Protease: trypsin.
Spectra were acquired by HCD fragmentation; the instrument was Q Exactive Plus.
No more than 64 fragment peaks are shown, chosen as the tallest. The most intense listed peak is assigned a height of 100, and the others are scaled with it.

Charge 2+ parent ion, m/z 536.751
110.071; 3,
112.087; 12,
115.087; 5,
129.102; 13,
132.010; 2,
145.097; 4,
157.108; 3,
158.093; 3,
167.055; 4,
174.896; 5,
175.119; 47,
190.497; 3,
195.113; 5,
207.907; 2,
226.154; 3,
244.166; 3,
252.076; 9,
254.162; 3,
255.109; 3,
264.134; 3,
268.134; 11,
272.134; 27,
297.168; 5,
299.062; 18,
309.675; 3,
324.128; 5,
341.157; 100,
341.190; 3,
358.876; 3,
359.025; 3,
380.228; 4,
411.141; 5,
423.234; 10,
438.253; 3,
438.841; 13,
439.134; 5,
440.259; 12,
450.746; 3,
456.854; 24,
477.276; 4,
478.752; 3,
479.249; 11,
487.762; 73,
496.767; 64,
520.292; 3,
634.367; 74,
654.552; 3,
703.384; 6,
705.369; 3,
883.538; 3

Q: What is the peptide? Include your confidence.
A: RDS[Phospho]PPPPAR
Certainty: 0.99
Next best: none in contention

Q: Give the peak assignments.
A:
- 112.087: Imm-R-17
- 157.108: y1-18
- 158.093: y1-17
- 175.119: y1
- 195.113: internal PP
- 255.109: b2-17
- 268.134: b5-98^2
- 272.134: b2
- 341.157: b3-98
- 411.141: a3
- 423.234: y4-17
- 439.134: b3
- 440.259: y4
- 487.762: parent-98^2
- 520.292: y5-17
- 634.367: y6
- 703.384: y7-98

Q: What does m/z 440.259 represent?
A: m/z 440.259, ion y4, the last 4 residues (PPAR), charge 1+.

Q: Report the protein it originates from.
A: Serine/threonine-protein kinase PAK 4 (PAK4, O96013), residues 102 to 110.